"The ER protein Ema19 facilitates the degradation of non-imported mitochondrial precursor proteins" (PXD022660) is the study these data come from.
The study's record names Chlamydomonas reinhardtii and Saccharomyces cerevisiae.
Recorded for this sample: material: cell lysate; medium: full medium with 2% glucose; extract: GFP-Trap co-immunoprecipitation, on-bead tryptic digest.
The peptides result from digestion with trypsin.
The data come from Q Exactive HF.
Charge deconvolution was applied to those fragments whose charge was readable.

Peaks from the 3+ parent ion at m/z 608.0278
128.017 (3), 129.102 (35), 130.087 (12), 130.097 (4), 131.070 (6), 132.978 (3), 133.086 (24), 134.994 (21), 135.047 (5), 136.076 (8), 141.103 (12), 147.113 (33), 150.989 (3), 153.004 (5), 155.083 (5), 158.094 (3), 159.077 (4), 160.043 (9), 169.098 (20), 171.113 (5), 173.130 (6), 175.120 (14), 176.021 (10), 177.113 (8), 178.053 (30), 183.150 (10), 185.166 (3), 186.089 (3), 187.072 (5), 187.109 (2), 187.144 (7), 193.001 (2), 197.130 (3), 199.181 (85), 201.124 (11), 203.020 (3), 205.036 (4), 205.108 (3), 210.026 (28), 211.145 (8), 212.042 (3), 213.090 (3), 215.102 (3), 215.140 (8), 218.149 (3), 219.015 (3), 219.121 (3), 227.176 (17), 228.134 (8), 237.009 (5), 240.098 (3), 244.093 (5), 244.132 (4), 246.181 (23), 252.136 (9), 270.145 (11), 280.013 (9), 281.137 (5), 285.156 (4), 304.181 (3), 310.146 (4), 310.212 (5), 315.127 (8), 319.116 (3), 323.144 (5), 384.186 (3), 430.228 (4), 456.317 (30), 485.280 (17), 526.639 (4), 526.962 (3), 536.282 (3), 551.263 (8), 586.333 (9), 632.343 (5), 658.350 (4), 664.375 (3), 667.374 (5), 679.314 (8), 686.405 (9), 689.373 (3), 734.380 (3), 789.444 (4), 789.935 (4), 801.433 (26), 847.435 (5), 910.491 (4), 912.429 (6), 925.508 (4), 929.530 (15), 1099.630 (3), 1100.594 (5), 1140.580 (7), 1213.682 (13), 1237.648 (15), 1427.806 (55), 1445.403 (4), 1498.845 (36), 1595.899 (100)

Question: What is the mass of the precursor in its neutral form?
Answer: From (m/z − 1.00728) × 3 we get 1821.062 Da.

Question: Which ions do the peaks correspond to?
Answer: 147.113 -> y1, 246.181 -> y2, 456.317 -> y4, 686.405 -> y6, 801.433 -> y7, 929.530 -> y8, 1099.630 -> y10, 1213.682 -> y11, 1427.806 -> y13, 1498.845 -> y14, 1595.899 -> y15, 227.176 -> b2, 129.102 -> y1-H2O, 130.087 -> y1-NH3, 789.444 -> y15-H2O(2+), 789.935 -> y15-NH3(2+), 199.181 -> a2, 141.103 -> int. PA-CO, 169.098 -> int. PA, 171.113 -> int. GL, 183.150 -> int. IP-CO, 187.144 -> int. TI-CO, 211.145 -> int. IP, 215.140 -> int. TI, 228.134 -> int. IN, 252.136 -> int. PAT-H2O, 270.145 -> int. PAT, 285.156 -> int. ING, 310.212 -> int. PIV

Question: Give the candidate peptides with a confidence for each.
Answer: IIPATINGLKDTEPIVK
Confidence: 0.99
Competing matches: none close